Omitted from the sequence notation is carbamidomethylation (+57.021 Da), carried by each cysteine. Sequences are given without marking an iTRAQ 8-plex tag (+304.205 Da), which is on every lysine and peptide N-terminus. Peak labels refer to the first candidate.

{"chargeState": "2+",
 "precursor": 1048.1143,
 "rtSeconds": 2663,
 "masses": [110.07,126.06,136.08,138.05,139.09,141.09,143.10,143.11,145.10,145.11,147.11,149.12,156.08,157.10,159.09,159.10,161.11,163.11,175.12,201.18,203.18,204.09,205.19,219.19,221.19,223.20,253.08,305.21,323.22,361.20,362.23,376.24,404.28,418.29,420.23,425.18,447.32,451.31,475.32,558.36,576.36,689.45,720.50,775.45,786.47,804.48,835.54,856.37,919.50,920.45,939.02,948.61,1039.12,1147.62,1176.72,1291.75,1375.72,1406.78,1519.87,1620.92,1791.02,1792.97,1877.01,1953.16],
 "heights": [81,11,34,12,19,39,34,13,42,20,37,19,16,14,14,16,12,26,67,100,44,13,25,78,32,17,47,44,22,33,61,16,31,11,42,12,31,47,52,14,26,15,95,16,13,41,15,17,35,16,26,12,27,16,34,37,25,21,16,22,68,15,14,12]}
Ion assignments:
ion	m/z
y1 +R	175.12
y3 +LK	720.50
y4 +D	835.54
y5 +I	948.61
y7 +EV	1176.72
y8 +D	1291.75
y9 +D	1406.78
y10 +L	1519.87
y11 +T	1620.92
b1 +G	362.23
b2 +L	475.32
b3 +T	576.36
b4 +L	689.45
b5 +D	804.48
b6 +D	919.50
b8 +EV	1147.62
b10 +ID	1375.72
b3-H2O	558.36
b5-H2O	786.47
a2	447.32
parent-H2O^2	1039.12
Peptide candidates:
1. GLTLDDEVIDLKR (prob. 99%)
PTMs: only the fixed ones
Elemental formula: C78[13C]14H159N23[15N]2O29
Calculated mass: 2094.2146 Da
Precursor error: -0.3 ppm
Backbone bonds with an ion: 10 of 12
Protein: Neurexin-4 (C7M84_022468, A0A423U6L7)
Residues: 744-756
Protein's organism: Penaeus vannamei
Measured neutral mass: 2094.214 Da
Order not shown by the fragments: E7-V8, L11-K12

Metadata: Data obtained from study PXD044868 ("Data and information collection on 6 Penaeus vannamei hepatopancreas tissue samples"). Sample source (organism): Penaeus vannamei. Shrimp (Penaeus vannamei) were injected with dsRNA against interferon regulatory factor (PvIRF) or control EGFP dsRNA, then infected with white spot syndrome virus 12 h later. Hepatopancreas was collected 12 h after infection, pooled into three subgroups per group, and profiled by iTRAQ quantitative proteomics. Recorded for this sample: material: hepatopancreas; treatment: white spot syndrome virus infection; time: 12 h post infection. Digest: trypsin. Instrument of acquisition: Q Exactive HF.